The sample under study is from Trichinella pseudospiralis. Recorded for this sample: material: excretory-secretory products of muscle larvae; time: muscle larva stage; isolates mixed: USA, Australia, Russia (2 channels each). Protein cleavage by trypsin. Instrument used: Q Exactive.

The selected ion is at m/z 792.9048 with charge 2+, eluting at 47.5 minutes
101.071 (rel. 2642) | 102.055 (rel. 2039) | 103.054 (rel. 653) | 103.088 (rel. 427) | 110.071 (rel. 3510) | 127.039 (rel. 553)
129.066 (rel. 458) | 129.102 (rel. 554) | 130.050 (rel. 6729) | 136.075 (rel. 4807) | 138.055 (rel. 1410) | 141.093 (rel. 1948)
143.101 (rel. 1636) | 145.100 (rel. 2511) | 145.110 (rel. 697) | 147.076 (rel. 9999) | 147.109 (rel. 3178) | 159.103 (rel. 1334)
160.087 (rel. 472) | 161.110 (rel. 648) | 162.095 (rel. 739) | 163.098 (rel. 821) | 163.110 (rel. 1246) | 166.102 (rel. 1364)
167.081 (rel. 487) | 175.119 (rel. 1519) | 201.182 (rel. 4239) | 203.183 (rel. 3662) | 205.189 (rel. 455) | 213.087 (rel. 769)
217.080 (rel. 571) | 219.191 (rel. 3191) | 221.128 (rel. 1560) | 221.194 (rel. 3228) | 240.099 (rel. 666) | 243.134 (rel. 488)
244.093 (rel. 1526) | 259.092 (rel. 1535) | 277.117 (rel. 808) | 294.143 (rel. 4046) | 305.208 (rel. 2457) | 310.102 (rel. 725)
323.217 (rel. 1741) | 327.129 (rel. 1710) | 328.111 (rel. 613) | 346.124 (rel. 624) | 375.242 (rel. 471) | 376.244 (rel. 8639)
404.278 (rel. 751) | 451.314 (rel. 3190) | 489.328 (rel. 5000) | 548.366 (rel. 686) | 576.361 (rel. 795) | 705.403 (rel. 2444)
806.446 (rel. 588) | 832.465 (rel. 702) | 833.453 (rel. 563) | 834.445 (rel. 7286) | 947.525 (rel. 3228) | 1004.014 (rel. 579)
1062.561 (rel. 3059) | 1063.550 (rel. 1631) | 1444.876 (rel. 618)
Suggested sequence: (itraq8)-AISEELDQTFQ
Assignment confidence: 0.99
Alternatives: none close
Monoisotopic mass: 1583.7986 Da
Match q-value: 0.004
Neutral mass: 1583.795 Da
Specificity: one end was not made by the enzyme
Residues whose order the peaks leave open: Q8-T9
Assignments: 101.071 imm(Q), 102.055 imm(E), 129.066 y1-H2O, 130.050 y1-NH3, 147.076 y1, 217.080 int SE, 243.134 int EL, 244.093 int DQ, 259.092 int EE, 277.117 y2-NH3, 294.143 y2, 305.208 whole tag, 328.111 int SEE-H2O, 346.124 int SEE, 376.244 b1, 489.328 b2, 548.366 a3, 576.361 b3, 705.403 b4, 806.446 a5, 834.445 b5, 947.525 b6, 1062.561 b7